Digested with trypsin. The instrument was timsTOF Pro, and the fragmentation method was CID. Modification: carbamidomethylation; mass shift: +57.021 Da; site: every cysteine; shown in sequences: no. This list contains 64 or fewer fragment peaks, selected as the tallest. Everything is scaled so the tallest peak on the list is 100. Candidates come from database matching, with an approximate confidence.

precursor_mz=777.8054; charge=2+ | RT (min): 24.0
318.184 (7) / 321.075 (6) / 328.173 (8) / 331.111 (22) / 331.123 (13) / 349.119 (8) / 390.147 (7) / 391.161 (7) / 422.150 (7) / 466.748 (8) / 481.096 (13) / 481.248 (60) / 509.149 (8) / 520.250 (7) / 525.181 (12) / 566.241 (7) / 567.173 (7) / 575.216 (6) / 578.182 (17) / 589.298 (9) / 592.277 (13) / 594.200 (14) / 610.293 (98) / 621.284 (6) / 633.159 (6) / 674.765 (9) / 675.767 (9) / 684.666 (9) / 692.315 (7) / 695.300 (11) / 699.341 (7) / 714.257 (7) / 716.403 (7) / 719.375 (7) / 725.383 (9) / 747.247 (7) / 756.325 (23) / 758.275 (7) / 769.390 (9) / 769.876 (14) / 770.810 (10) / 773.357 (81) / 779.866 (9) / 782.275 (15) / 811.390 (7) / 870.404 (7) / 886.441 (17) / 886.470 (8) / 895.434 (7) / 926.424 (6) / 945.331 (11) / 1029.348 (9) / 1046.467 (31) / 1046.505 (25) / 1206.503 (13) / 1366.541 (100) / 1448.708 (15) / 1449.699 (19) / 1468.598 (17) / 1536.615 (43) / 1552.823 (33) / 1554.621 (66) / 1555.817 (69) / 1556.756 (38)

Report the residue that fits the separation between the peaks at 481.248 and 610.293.
Measured gap 129.045 versus residue mass 129.043: a match to glutamate (E).

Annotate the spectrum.
318.184,y3
321.075,internal-CC
331.111,b3-H2O
349.119,b3
481.248,y4
509.149,b4
592.277,y5-H2O
610.293,y5
674.765,y10-H2O++
756.325,y6-NH3
773.357,y6
782.275,b6
886.441,y7
945.331,b7
1046.467,y8
1206.503,y9
1366.541,y10
1554.621,precursor

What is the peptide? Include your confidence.
STCCCLYEYNGK 99%

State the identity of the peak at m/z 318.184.
The peak at m/z 318.184 is the ion y3, which here means the last 3 residues (NGK), charge 1+.

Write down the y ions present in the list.
y3, y4, y5, y6, y7, y8, y9 and y10.

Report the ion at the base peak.
It is y10 at m/z 1366.541: the last 10 residues (CCCLYEYNGK), charge 1+.